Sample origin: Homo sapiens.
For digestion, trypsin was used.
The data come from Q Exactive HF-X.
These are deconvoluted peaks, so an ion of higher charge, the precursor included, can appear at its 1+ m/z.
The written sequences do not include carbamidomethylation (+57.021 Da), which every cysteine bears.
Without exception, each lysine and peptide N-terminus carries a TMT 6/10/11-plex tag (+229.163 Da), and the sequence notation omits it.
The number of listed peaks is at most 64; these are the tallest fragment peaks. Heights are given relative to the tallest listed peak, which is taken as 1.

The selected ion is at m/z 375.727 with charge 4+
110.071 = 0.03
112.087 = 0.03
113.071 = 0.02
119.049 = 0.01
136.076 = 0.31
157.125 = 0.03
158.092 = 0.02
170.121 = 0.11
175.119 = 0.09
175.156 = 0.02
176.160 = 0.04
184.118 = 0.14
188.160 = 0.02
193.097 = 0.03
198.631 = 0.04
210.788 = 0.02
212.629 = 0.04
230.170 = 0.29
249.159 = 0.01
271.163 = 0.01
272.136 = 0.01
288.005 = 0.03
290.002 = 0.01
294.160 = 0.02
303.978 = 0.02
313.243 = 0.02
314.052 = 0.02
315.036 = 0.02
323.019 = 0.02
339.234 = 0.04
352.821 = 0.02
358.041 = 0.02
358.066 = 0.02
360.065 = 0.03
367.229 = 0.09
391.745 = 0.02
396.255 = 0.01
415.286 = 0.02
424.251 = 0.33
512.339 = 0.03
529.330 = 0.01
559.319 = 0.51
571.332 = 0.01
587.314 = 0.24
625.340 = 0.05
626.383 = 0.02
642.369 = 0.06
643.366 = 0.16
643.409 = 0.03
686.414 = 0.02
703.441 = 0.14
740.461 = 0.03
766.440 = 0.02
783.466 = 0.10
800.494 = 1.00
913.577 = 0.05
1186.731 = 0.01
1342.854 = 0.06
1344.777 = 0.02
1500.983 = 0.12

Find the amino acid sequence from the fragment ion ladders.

Precursor m/z = 375.727, charge = 4+, neutral mass = 1498.879 Da.

The y ions, taken from the C-terminus, build up from water plus a proton (19.018):
y1 175.119: +156.101 = R
y 703.441: +528.322 = a gap, not read here
y 800.494: +97.053 = P
y 913.577: +113.083 = L/I
Subtract the last y ion from the whole peptide (MH+): 586.31 = a gap, not read here

Reading from the N-terminal end, the b series starts at a proton (1.007):
b1 367.229: +366.222 = H with the terminal +229.16
b2 424.251: +57.022 = G
b3 587.314: +163.063 = Y

These singly charged ions give only part of the sequence: HGYLP(528.322 Da)R. Read L as L or I.

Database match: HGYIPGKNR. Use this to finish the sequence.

The gap of 528.322 is GK[TMT6plex]N, calculated 528.322.
Peptide mass: 1498.877 Da (calculated).

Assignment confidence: 0.99
Peak annotations:
m/z 110.071: immonium H
m/z 112.087: immonium R-NH3
m/z 136.076: immonium Y
m/z 158.092: y1-NH3
m/z 175.119: y1
m/z 184.118: b1(2+)
m/z 212.629: b2(2+)
m/z 230.170: tag ion
m/z 272.136: y2-NH3
m/z 294.160: b3(2+)
m/z 339.234: a1
m/z 367.229: b1
m/z 396.255: a2
m/z 415.286: int. GK
m/z 424.251: b2
m/z 512.339: int. PGK
m/z 529.330: int. GKN
m/z 559.319: a3
m/z 587.314: b3
m/z 626.383: int. PGKN
m/z 686.414: y4-NH3
m/z 703.441: y4
m/z 783.466: y5-NH3
m/z 800.494: y5
m/z 913.577: y6